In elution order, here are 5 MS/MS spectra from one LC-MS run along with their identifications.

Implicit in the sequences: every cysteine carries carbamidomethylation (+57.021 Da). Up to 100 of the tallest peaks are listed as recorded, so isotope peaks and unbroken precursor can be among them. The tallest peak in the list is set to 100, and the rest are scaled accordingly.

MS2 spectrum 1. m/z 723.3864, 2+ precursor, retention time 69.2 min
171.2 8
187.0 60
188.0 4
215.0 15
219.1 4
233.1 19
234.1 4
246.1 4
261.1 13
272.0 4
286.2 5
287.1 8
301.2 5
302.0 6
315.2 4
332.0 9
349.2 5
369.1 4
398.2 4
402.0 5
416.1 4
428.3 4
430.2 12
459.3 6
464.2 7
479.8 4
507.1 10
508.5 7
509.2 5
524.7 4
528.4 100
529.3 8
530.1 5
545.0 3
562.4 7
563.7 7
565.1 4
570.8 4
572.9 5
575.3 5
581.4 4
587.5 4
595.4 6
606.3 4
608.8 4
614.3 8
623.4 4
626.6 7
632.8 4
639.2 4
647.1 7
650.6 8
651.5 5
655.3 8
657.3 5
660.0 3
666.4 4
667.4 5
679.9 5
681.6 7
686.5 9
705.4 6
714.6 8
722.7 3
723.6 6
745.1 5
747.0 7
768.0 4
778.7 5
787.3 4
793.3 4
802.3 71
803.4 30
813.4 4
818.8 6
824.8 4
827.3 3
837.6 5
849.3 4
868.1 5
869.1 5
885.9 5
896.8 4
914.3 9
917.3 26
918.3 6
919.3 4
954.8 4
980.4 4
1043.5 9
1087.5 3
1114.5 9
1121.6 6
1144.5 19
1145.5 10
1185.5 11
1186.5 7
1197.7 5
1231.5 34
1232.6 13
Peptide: TLSGGLDPGALYGPK
Assignment confidence: secure, 99%
Molecular formula: C65H104N16O21
Intensity explained: 37%
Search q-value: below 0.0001
Neutral mass: 1444.758 Da
Peak identities:
m/z 802.3: y8
m/z 187.0: a2
m/z 1231.5: y13
m/z 803.4: y8 isotope
m/z 917.3: y9
m/z 1144.5: y12
m/z 215.0: b2
m/z 1232.6: y13 isotope
m/z 1185.5: b13-NH3
m/z 1145.5: b12
m/z 714.6: prec-H2O++
m/z 1186.5: b13-NH3 isotope
m/z 464.2: y4
m/z 918.3: y9 isotope
m/z 301.2: y3
m/z 416.1: b5
m/z 1087.5: y11

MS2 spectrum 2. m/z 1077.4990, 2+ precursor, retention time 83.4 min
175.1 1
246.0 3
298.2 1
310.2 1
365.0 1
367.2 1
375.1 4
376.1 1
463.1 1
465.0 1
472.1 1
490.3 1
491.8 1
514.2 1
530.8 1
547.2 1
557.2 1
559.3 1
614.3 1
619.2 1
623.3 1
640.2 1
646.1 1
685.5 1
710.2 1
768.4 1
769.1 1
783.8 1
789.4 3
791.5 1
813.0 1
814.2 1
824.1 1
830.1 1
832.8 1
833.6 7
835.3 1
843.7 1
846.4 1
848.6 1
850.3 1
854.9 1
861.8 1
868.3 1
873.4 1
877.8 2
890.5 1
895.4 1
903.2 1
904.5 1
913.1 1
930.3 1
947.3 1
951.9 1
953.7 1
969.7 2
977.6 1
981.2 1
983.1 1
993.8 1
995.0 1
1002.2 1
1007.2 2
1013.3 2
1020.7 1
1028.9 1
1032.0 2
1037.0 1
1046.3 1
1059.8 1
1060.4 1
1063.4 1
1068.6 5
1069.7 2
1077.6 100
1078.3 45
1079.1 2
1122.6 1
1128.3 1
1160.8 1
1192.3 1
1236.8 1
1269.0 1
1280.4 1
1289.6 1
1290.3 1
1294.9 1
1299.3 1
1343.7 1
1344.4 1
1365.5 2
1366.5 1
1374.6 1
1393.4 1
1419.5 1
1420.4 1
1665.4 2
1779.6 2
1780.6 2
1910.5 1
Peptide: LFNDEVNFDRDWIDEAR
Assignment confidence: secure, 99%
Molecular formula: C95H136N26O32
Intensity explained: 9%
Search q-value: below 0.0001
Neutral mass: 2152.983 Da
Peak identities:
m/z 1068.6: prec-H2O++
m/z 246.0: y2
m/z 789.4: y6
m/z 1365.5: b11
m/z 1420.4: y11-NH3 isotope
m/z 1419.5: y11-NH3
m/z 175.1: y1
m/z 1060.4: y8
m/z 814.2: b7-H2O
m/z 1366.5: b11 isotope
m/z 530.8: y8++
m/z 768.4: y12++
m/z 904.5: y7
m/z 619.2: b5

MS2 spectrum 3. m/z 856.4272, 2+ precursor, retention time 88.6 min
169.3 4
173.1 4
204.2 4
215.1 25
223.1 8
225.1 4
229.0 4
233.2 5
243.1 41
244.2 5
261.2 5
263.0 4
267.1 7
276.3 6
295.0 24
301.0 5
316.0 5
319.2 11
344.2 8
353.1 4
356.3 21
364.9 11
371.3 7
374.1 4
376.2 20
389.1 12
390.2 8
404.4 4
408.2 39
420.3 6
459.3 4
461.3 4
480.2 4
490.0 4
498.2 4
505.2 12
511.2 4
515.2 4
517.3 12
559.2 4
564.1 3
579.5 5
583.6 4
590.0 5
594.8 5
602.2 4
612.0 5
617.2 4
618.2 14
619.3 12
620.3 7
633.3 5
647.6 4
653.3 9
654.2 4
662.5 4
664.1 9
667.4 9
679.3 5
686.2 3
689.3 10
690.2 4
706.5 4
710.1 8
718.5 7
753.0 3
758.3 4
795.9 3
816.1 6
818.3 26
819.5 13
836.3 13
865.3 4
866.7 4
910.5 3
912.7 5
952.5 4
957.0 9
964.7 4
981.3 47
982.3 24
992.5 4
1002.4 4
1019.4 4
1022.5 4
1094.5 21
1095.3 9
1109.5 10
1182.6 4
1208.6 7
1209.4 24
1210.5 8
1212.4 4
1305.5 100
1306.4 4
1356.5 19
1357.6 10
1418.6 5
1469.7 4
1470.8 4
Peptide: IELFDIYEGDQIEK
Assignment confidence: secure, 99%
Molecular formula: C78H118N16O27
Intensity explained: 47%
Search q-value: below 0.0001
Neutral mass: 1710.840 Da
Peak identities:
m/z 1305.5: b11-H2O
m/z 981.3: y8
m/z 243.1: b2
m/z 818.3: y7
m/z 215.1: a2
m/z 1209.4: y10
m/z 982.3: y8 isotope
m/z 356.3: b3
m/z 1094.5: y9
m/z 1356.5: y11
m/z 618.2: b5
m/z 389.1: y3
m/z 517.3: y4
m/z 689.3: y6
m/z 1357.6: y11 isotope
m/z 1095.3: y9 isotope
m/z 1210.5: y10 isotope
m/z 1418.6: b12-H2O
m/z 225.1: b2-H2O
m/z 690.2: y6 isotope
m/z 1469.7: y12

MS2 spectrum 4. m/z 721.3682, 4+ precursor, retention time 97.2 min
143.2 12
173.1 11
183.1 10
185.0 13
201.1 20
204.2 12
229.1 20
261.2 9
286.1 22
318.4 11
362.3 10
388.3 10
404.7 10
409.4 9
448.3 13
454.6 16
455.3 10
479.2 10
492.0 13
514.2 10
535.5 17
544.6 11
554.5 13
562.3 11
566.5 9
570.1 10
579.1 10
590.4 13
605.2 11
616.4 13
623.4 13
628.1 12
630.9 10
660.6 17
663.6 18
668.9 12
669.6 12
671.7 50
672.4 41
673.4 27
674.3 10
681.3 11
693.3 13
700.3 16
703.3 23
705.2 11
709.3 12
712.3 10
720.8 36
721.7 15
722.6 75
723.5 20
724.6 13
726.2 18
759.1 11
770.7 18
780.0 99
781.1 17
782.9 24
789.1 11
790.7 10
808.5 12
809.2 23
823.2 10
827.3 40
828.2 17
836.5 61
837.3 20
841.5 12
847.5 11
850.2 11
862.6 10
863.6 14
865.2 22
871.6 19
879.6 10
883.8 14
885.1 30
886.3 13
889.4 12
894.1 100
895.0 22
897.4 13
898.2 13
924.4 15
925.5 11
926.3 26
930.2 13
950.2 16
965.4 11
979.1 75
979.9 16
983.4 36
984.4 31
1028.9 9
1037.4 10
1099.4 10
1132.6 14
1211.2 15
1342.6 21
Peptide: KDGYDFTVGIDLDTPISEAERVVSAGK
Assignment confidence: secure, 99%
Molecular formula: C126H200N32O45
Intensity explained: 33%
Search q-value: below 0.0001
Neutral mass: 2881.444 Da
Peak identities:
m/z 894.1: y17++
m/z 780.0: y15++
m/z 979.1: y19++
m/z 836.5: y16++
m/z 671.7: y13++
m/z 827.3: b7
m/z 983.4: b9
m/z 926.3: b8
m/z 809.2: b7-H2O
m/z 1342.6: y13
m/z 726.2: b6
m/z 828.2: b7 isotope
m/z 1132.6: y11
m/z 204.2: y2
m/z 965.4: b9-H2O
m/z 579.1: b5
m/z 362.3: y4

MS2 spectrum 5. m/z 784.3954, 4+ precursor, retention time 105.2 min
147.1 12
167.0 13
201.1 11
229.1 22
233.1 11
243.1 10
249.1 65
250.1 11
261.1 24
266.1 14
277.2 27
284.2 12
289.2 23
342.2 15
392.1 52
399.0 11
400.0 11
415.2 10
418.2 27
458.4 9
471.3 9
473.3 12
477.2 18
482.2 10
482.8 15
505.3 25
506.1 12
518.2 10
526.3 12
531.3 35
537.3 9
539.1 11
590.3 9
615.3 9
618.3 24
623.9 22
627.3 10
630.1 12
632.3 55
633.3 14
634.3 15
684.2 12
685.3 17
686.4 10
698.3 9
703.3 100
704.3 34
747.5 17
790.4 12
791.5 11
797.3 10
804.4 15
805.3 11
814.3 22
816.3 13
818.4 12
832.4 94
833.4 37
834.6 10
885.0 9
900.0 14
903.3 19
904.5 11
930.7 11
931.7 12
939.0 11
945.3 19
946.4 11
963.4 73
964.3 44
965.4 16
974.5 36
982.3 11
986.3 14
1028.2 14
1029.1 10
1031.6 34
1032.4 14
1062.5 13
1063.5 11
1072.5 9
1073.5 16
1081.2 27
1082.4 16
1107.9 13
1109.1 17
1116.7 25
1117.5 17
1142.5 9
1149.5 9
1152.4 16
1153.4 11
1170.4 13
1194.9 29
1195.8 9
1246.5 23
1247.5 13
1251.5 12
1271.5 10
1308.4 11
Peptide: YIDLLEGVAVNALGHCYPSVMEATIEAAK
Assignment confidence: secure, 99%
Molecular formula: C139H220N34O44S2
Intensity explained: 57%
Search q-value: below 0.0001
Neutral mass: 3133.552 Da
Peak identities:
m/z 703.3: y7
m/z 832.4: y8
m/z 963.4: y9
m/z 249.1: a2
m/z 632.3: y6
m/z 392.1: b3
m/z 964.3: y9 isotope
m/z 833.4: y8 isotope
m/z 974.5: b9 or y18++
m/z 531.3: y5
m/z 1031.6: y19++
m/z 704.3: y7 isotope
m/z 1194.9: y23++
m/z 1081.2: y20++
m/z 277.2: b2
m/z 418.2: y4
m/z 1116.7: y21++
m/z 505.3: b4
m/z 618.3: b5
m/z 289.2: y3
m/z 1246.5: y12
m/z 623.9: y12++
m/z 477.2: a4
m/z 1073.5: b10
m/z 804.4: b7
m/z 633.3: y6 isotope
m/z 1062.5: y10
m/z 1247.5: y12 isotope
m/z 147.1: y1
m/z 201.1: y2-NH3
m/z 939.0: y17++
m/z 1063.5: y10 isotope
m/z 1149.5: y11
m/z 615.3: y6-NH3
m/z 590.3: a5

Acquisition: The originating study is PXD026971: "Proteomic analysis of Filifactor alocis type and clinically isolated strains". The sample derives from Filifactor alocis. Experimental condition: material: cells; medium: fastidious anaerobe agar; time: 3 days; extract: tryptic digest (PreOmics iST). The digest was prepared with trypsin. Peptides were fragmented with HCD and the spectra were recorded on Orbitrap Fusion. Fragment tolerance: 0.5 m/z.